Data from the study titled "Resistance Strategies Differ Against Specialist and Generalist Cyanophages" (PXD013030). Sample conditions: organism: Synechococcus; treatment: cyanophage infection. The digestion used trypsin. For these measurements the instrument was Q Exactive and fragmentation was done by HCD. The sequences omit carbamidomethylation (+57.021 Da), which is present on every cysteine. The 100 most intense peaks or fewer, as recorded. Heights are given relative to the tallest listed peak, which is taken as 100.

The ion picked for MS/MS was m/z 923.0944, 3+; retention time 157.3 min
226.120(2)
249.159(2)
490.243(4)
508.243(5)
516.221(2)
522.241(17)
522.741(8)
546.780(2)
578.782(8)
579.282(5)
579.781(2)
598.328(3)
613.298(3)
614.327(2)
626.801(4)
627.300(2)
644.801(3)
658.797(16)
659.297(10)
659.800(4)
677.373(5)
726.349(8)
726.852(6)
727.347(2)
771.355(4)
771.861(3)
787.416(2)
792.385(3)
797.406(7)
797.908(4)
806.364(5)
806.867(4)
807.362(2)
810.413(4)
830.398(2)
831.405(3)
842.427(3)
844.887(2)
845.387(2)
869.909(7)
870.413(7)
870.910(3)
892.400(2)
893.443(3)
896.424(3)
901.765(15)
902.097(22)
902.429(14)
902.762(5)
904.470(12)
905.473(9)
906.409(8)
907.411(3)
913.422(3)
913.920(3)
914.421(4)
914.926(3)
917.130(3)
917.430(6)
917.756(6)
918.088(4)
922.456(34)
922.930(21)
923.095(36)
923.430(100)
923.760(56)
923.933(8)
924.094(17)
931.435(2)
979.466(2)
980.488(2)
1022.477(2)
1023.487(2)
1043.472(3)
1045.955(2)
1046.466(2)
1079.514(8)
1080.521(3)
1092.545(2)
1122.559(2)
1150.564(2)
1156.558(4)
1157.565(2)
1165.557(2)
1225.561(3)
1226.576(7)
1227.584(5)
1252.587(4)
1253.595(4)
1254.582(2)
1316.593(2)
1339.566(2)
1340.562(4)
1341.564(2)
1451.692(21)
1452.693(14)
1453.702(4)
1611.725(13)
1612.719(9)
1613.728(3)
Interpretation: RM(+15.99)PDYINHICPQFGETDINFQR
Conf.: high
Modified residues: oxidation on M2; Molecular formula: C120H179N35O37S2; Error: -1.0 ppm; Intensity explained: 70%; Bond coverage: 10 of 21; Order taken from the database: R1-D4, Y5-N7, P11-Q12, T16-D17, I18-R22
Fragment annotation: 677.373 -> y5, 893.443 -> y7, 1022.477 -> y8, 1079.514 -> y9, 1226.576 -> y10, 1451.692 -> y12, 726.349 -> y12^2, 1611.725 -> y13, 806.364 -> y13^2, 931.435 -> y15^2, 516.221 -> b4, 906.409 -> b7, 1043.472 -> b8, 522.241 -> b8^2, 1156.558 -> b9, 578.782 -> b9^2, 1316.593 -> b10, 658.797 -> b10^2, 771.355 -> b12^2, 844.887 -> b13^2, 1045.955 -> b17^2, 979.466 -> y16-18^2, 1252.587 -> b10-64, 901.765 -> precursor-64^3, 917.430 -> precursor-17^3, 923.095 -> precursor^3, 226.120 -> int PQ, 522.741 -> b8^2 13C, 579.282 -> b9^2 13C, 579.781 -> b9^2 13C2, 659.297 -> b10^2 13C, 659.800 -> b10^2 13C2, 726.852 -> y12^2 13C, 727.347 -> y12^2 13C2, 771.861 -> b12^2 13C, 806.867 -> y13^2 13C, 807.362 -> y13^2 13C2, 845.387 -> b13^2 13C, 902.097 -> precursor-64^3 13C, 902.429 -> precursor-64^3 13C2, 902.762 -> precursor-64^3 13C3, 907.411 -> b7 13C, 923.430 -> precursor^3 13C, 923.760 -> precursor^3 13C2, 924.094 -> precursor^3 13C3, 1023.487 -> y8 13C, 1080.521 -> y9 13C, 1157.565 -> b9 13C, 1227.584 -> y10 13C, 1253.595 -> b10-64 13C, 1452.693 -> y12 13C, 1453.702 -> y12 13C2, 1612.719 -> y13 13C, 1613.728 -> y13 13C2